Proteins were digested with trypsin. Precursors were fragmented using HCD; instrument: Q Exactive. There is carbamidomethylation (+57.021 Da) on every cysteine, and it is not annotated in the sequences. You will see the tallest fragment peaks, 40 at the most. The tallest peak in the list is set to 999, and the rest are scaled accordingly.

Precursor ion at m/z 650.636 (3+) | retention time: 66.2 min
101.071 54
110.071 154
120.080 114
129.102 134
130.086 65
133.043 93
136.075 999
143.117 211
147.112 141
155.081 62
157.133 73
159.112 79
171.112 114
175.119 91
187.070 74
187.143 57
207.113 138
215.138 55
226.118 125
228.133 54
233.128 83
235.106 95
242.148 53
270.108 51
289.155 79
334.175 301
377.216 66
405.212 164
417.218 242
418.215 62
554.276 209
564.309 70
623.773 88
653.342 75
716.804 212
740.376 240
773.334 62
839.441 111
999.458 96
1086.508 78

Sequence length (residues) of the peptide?
The peptide is 18 residues long.

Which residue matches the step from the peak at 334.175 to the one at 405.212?
Taking the difference yields 71.037, in agreement with alanine (A), residue mass 71.037.

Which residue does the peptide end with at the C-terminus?
The residue is arginine (R).

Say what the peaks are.
175.119 y1
417.218 y4
554.276 y5
653.342 y6
740.376 y7
839.441 y8
1086.508 y10
623.773 y11^2
716.804 y13^2
171.112 b2
334.175 b3
405.212 b4
143.117 a2
377.216 a4
187.070 internal GE
207.113 internal YA-28
235.106 internal YA
242.148 internal AIG
110.071 imm H
133.043 imm C(cam)
136.075 imm Y

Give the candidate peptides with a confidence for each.
GLYAIGECSCVSVHGANR
Confidence: very high, 99%
Lower-ranked matches: none found

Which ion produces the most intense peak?
Identity of m/z 136.075: imm Y - the immonium ion of tyrosine.

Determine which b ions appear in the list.
b2, b3 and b4.

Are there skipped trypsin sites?
None present.